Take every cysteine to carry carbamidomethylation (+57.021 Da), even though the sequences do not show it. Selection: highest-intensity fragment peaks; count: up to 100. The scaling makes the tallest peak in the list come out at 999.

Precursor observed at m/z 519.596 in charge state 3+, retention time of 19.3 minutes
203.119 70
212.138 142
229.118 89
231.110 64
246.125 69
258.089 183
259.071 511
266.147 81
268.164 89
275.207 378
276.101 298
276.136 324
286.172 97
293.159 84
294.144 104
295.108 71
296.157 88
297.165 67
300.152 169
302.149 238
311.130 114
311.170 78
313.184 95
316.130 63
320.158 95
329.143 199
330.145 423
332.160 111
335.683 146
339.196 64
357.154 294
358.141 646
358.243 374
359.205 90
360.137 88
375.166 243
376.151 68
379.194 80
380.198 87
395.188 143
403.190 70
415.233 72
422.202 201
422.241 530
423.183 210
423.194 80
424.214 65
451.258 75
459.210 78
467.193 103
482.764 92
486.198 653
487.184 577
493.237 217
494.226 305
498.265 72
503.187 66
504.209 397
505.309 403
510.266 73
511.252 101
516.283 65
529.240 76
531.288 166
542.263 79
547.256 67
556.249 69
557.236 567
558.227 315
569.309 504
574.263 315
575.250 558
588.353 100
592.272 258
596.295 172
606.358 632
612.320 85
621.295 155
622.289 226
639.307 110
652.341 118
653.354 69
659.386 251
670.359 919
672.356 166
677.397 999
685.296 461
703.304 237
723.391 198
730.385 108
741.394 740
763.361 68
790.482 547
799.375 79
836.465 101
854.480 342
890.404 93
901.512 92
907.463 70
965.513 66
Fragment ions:
ion	m/z
y2 +KK	275.207
y3 +M[+15.9949]	422.241
y4 +F	569.309
y5 +T	670.359
y5(2+)	335.683
y6 +A	741.394
y7 +L	854.480
b2 +QM[+15.9949]	276.101
b3 +V	375.166
b4 +E	504.209
b5 +A	575.250
b6 +Q	703.304
y3-64	358.243
y4-64	505.309
y5-64	606.358
y5-18	652.341
y6-64	677.397
y6-18	723.391
y7-64	790.482
y7-18	836.465
y8-17	965.513
y8-18(2+)	482.764
b2-18	258.089
b2-17	259.071
b3-64	311.170
b3-18	357.154
b3-17	358.141
b4-18	486.198
b4-17	487.184
b5-64	511.252
b5-18	557.236
b5-17	558.227
b6-64	639.307
b6-18	685.296
b7-17	799.375
a5	547.256
prec-64(3+)	498.265
int(VE)	229.118
int(M[+15.9949]K)	276.136
int(FM[+15.9949])	295.108
int(VEA)	300.152
int(ATF-18)	302.149
int(AQL)	313.184
int(ATF)	320.158
int(EAQ)	329.143
int(M[+15.9949]VE)	376.151
int(ATFM[+15.9949])	467.193
Candidates:
* QM[+15.9949]VEAQLATFM[+15.9949]KK (almost certain)
Intensity explained: 70%; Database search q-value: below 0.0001; From protein: Protein S100-A9 (S100a9, P31725); Location: 40-52

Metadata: The sample was taken from Mus musculus. Conditions of this sample: material: spleen macrophages; health: beta-thalassemia; genotype: Hbbth3/+ (heterozygous beta1/beta2 globin deletion). The proteins were cleaved with trypsin. Acquisition instrument: timsTOF Pro 2.